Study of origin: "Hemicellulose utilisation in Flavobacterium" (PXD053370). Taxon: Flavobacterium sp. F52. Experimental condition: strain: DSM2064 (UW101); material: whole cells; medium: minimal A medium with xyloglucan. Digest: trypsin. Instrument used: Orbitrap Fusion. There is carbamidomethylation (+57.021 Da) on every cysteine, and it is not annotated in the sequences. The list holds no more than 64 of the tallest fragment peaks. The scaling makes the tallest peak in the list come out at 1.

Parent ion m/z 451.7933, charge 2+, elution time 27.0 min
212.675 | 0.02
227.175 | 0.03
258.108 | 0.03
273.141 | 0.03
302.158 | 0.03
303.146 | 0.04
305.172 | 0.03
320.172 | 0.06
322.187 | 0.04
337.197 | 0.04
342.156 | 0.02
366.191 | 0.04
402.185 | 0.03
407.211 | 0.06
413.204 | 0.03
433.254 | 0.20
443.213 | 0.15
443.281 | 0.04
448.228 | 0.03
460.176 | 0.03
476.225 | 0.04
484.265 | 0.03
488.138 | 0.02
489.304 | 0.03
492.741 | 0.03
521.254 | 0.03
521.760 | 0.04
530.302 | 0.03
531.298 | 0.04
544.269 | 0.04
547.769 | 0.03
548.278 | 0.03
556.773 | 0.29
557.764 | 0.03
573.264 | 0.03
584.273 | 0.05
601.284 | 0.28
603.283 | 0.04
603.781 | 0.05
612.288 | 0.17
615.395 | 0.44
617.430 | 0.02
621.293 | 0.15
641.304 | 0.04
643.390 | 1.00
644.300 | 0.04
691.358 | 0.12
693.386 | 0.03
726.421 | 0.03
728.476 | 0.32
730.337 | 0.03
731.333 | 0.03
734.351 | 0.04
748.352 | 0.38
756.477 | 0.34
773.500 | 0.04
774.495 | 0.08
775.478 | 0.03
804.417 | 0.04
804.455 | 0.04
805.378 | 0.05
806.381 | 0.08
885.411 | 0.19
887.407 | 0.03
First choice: YRIPLIK (45%) / YRIPLLK (25%) / YRLPLIK (10%)
Leucine and isoleucine cannot be told apart here.
Neutral mass: 901.572 Da
Annotated peaks for the first candidate:
mz,ion
643.39,b5
615.40,a5
756.48,b6
728.48,a6
433.25,b3
320.17,b2
443.28,precursor-NH3²⁺
303.15,b2-NH3
530.30,b4
302.16,b2-H2O